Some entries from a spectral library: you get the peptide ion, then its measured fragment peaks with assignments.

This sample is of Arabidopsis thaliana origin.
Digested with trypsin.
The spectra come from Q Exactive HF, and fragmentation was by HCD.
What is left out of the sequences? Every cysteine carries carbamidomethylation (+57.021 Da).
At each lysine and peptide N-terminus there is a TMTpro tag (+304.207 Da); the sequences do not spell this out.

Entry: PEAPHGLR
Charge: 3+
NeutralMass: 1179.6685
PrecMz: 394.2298
Ion m/z	intensity (%)	label
101.07	8
102.06	10	immonium E
110.07	100	immonium H
116.07	4
120.08	19
136.08	5
141.10	3
143.12	3
155.08	7
158.09	7	y1-NH3+
166.06	4
167.09	4
175.12	18	y1+
183.15	7
185.09	7
187.14	4
187.64	9
194.65	5
195.09	6
199.17	3
203.10	7
203.12	5
207.12	3
215.14	4
226.16	4
230.17	14
235.12	9
237.17	14
241.65	13	y4++
246.64	4
248.19	3
276.17	5
297.20	4
304.21	3
305.21	60	cleaved tag
322.19	5
323.23	4
345.22	18	y3+
376.23	3
388.29	11
390.30	7
392.25	5
405.28	4
418.30	14
419.26	4
420.24	3
433.27	5
450.32	3
451.32	34
461.30	4
482.28	18	y4+
503.32	8	a2+
508.34	13
521.29	21
522.36	6
531.31	30	b2+
562.31	5	y5-NH3+
574.35	4	a3+
579.33	17	y5+
602.35	10	b3+
619.37	4
625.29	6
650.37	5	y6+
779.42	3	y7+
Match probability: 0.99